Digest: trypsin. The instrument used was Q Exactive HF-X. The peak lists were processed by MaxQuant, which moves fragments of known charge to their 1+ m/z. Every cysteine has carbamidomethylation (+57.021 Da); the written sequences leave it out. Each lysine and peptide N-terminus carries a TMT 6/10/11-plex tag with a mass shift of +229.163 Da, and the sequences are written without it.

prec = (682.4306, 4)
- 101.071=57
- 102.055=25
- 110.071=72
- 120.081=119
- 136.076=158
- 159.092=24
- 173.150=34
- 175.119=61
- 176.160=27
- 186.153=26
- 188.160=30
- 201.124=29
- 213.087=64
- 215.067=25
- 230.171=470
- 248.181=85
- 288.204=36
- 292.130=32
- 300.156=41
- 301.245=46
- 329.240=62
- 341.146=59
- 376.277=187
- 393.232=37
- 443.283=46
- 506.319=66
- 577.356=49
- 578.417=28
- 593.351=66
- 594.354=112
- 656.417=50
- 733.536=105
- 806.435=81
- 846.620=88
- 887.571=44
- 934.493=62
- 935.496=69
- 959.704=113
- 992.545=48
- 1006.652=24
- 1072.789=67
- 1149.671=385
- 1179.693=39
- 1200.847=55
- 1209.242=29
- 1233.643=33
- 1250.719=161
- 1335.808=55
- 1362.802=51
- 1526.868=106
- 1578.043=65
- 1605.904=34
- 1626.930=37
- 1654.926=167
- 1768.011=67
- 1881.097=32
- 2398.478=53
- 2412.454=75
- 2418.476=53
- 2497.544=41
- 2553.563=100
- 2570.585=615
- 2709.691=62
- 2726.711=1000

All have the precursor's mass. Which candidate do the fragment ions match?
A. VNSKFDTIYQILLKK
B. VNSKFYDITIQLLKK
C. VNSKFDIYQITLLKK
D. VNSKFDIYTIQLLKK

Option A.

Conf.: near certain
Peaks accounted for:
* 376.277 = y1 +K
* 733.536 = y2 +K
* 846.620 = y3 +L
* 959.704 = y4 +L
* 1072.789 = y5 +I
* 1200.847 = y6 +Q
* 1578.043 = y9 +TIY
* 2398.478 = y14
* 329.240 = b1 +V
* 443.283 = b2 +N
* 887.571 = b4 +SK
* 1149.671 = b6 +FD
* 1250.719 = b7 +T
* 1526.868 = b9 +IY
* 1654.926 = b10 +Q
* 1768.011 = b11 +I
* 1881.097 = b12 +L
* 301.245 = a1
* 1626.930 = a10
* 2726.711 = precursor
* 101.071 = Q immonium
* 120.081 = F immonium
* 136.076 = Y immonium
* 230.171 = tag ion